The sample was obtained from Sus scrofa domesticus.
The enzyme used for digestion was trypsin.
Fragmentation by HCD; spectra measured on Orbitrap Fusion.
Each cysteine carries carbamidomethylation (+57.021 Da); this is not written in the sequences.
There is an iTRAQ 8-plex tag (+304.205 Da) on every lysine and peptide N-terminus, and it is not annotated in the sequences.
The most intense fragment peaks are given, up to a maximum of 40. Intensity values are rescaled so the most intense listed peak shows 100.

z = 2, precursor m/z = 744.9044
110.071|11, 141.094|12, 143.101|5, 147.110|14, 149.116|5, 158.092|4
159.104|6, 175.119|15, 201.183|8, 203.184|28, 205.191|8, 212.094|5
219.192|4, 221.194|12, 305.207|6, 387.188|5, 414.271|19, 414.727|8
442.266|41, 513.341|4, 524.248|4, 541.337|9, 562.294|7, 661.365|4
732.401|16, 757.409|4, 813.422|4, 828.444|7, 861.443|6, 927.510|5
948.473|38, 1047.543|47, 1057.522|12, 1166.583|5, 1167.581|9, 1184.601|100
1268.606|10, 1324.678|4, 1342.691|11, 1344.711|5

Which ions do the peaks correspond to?
175.119: y1+, 562.294: y5+, 661.365: y6+, 732.401: y7+, 861.443: y8+, 948.473: y9+, 1047.543: y10+, 442.266: b1+, 541.337: b2+, 757.409: b4+, 828.444: b5+, 414.727: b5++, 927.510: b6+, 158.092: y1-NH3+, 414.271: a1+, 513.341: a2+, 387.188: internal-VSEA, 110.071: Imm-H

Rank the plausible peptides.
* HVSEAVAQSTR, 99%

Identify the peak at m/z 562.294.
The ion at m/z 562.294 is y5+, corresponding to the last 5 residues (AQSTR), charge 1+.

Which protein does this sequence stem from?
Triosephosphate isomerase (A0A8D1F0W1), residues 233 to 243; it is shared, with other genes numbering 8.